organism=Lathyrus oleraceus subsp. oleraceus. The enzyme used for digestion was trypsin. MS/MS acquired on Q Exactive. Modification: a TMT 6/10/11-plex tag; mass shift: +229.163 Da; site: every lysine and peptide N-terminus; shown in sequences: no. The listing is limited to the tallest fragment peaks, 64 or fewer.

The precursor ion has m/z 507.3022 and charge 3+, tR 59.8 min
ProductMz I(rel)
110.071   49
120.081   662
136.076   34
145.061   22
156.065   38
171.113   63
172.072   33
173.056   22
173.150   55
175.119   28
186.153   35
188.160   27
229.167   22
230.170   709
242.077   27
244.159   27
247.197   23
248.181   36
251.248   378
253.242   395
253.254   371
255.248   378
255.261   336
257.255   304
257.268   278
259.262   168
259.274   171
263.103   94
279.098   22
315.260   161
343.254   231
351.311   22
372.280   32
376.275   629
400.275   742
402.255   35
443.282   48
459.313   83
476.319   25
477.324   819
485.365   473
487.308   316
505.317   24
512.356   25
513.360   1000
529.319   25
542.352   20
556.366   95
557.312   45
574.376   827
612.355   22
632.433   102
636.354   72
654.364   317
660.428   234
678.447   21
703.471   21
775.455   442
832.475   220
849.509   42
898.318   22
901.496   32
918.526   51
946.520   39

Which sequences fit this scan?
LGLFDGNPTK, probability 99%

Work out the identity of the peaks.
imm. F 120.081 | int. DG-CO 145.061 | int. GL 171.113 | int. GN 172.072 | int. DG 173.056 | cleaved tag 230.170 | int. FD 263.103 | a(1) 315.260 | b(1) 343.254 | a(2) 372.280 | y(1) 376.275 | b(2) 400.275 | y(2)-H2O 459.313 | y(2) 477.324 | a(3) 485.365 | b(3) 513.360 | y(3)-H2O 556.366 | y(3) 574.376 | a(4) 632.433 | b(4) 660.428 | b(5) 775.455 | b(6) 832.475 | a(7) 918.526 | b(7) 946.520

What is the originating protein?
Beta-D-xylosidase 7 (KIW84_022300, A0A9D5B6G5, Pisum sativum), residues 375 to 384 (shared; other genes: 2).

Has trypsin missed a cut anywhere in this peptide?
No missed sites.

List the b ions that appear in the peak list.
b1, b2, b3, b4, b5, b6 and b7.

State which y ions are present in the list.
y1, y2 and y3.